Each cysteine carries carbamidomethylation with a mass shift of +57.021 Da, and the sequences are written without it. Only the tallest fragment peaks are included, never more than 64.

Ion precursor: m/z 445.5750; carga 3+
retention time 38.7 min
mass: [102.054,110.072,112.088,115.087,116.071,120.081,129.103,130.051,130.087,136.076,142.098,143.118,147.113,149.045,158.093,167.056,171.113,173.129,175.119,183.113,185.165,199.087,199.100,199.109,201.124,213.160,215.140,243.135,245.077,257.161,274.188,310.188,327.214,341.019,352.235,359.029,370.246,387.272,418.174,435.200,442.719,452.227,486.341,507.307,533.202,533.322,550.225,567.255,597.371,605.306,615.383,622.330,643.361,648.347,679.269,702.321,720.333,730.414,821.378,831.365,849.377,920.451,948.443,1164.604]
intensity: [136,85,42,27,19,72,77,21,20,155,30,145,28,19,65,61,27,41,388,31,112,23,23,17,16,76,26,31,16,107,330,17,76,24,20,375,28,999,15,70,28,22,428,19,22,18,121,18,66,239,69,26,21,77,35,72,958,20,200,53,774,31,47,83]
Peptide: GIRYDDEVIVR
Confidence in the match: 99%
Runners-up: none found
Modifications: none
Calculated monoisotopic mass: 1333.6990 Da
Bonds covered: 8 of 10
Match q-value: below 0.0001
From protein: Large ribosomal subunit protein uL6 (rplF, A0A0B7H039)
Protein positions: 161-171
What each peak is: y1 175.119, y2 274.188, y3 387.272, y4 486.341, y5 615.383, y6 730.414, y9 1164.604, b2 171.113, b3 327.214, b5 605.306, b6 720.333, b7 849.377, b8 948.443, y1-17 158.093, y2-17 257.161, y3-17 370.246, y5-18 597.371, b3-17 310.188, b6-18 702.321, b7-18 831.365, a2 143.118, a7 821.378, a8 920.451, internal VI-28 185.165, internal VI 213.160, internal DE 245.077, internal RYD 435.200, internal RYDD 550.225, imm. E 102.054, imm. R-17 112.088, imm. Y 136.076

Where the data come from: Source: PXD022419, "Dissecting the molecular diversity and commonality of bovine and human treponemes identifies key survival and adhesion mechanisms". Recorded for this sample: organism: Treponema phagedenis; material: cell pellet. Proteins were proteolysed with trypsin. Data were collected on Q Exactive.